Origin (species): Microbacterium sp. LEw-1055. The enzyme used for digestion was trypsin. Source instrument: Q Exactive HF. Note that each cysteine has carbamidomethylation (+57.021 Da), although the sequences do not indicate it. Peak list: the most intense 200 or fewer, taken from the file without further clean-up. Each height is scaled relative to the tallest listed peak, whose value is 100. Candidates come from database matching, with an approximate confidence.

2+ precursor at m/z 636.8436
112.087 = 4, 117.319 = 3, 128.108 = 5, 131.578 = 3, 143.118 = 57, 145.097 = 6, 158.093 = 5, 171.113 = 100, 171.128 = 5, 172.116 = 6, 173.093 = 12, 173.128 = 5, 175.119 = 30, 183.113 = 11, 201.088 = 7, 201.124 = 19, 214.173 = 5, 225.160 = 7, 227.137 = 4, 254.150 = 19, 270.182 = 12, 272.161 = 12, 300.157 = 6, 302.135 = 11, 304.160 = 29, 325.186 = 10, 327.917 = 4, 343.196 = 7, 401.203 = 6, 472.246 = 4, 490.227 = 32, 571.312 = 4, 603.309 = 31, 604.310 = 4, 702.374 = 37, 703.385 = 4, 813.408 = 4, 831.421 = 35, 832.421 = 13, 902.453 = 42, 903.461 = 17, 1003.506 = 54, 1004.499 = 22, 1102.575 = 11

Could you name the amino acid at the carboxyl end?
Residue: arginine (R).

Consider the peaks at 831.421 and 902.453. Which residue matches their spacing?
The spacing comes out at 71.032. That corresponds to alanine (A), residue mass 71.037.

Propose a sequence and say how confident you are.
VAVTAEVLGEER
Assignment confidence: 0.99
Close rivals: n/a

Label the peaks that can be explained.
112.087	Imm-R-NH3
143.118	a2
145.097	int(TA-CO)
158.093	y1-NH3
171.113	b2
172.116	b2 M+1
173.093	int(TA)
173.128	int(VT-CO)
175.119	y1
183.113	int(VT-H2O)
201.088	int(AE)
201.124	int(VT)
254.150	int(AVT-H2O)
270.182	b3
272.161	int(AVT)
300.157	int(AEV)
302.135	int(TAE)
304.160	y2
343.196	int(AVTA)
401.203	int(VTAE)
490.227	y4
571.312	b6
603.309	y5
604.310	y5 M+1
702.374	y6
813.408	y7-H2O
831.421	y7
832.421	y7 M+1
902.453	y8
903.461	y8 M+1
1003.506	y9
1102.575	y10

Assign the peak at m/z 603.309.
You are looking at y5 at m/z 603.309, which corresponds to the last 5 residues (LGEER), charge 1+.

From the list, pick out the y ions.
y1, y2, y4, y5, y6, y7, y8, y9 and y10.

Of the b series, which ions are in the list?
b2, b3 and b6.

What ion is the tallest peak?
m/z 171.113 is b2: the first 2 residues (VA), charge 1+.